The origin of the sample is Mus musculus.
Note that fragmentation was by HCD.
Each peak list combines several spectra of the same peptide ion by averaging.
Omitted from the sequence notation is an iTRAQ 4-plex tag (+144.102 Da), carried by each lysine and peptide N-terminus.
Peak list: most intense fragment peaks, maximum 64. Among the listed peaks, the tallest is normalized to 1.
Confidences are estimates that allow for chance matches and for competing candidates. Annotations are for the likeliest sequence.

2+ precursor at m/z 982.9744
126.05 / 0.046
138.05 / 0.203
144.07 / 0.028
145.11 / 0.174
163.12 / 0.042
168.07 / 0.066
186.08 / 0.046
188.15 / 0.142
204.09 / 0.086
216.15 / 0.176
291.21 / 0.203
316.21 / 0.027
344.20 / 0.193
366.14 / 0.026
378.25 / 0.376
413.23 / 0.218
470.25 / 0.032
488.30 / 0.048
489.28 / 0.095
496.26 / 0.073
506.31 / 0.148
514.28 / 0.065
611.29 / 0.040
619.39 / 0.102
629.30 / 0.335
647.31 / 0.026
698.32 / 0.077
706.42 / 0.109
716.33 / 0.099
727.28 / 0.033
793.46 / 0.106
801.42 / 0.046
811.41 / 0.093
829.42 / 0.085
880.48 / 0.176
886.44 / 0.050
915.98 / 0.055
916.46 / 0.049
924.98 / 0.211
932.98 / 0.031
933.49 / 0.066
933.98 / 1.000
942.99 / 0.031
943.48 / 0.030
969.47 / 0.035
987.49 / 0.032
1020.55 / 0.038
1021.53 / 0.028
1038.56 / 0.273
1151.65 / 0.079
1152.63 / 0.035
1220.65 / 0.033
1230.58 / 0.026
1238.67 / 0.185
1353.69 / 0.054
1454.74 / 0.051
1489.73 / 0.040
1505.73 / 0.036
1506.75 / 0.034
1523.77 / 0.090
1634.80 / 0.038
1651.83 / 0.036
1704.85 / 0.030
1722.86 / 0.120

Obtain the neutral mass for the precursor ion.
Neutral mass: 1963.934 Da; formula: (m/z − 1.00728) × 2.

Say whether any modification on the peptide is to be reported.
Yes (phosphorylation on S3).

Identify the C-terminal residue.
Lysine, i.e. K.

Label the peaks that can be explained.
291.21 (y1), 378.25 (y2), 506.31 (y3), 619.39 (y4), 706.42 (y5), 793.46 (y6), 880.48 (y7), 1038.56 (y9), 1151.65 (y10), 1238.67 (y11), 1353.69 (y12), 1454.74 (y13), 216.15 (b1), 344.20 (b2), 727.28 (b5), 488.30 (y3-H2O), 489.28 (y3-NH3), 1021.53 (y9-NH3), 1220.65 (y11-H2O), 1523.77 (y14-H3PO4), 1651.83 (y15-H3PO4), 413.23 (b3-H3PO4), 514.28 (b4-H3PO4), 629.30 (b5-H3PO4), 716.33 (b6-H3PO4), 829.42 (b7-H3PO4), 886.44 (b8-H3PO4), 987.49 (b9-H3PO4), 1489.73 (b14-H3PO4), 188.15 (a1), 316.21 (a2), 933.98 (p-H3PO4^2+), 145.11 (tag ion), 1152.63 (y10 isotope)

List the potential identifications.
AQS(ph)TDSLGTSSSLQSK
How sure: highly likely, 95%
Next best: nothing close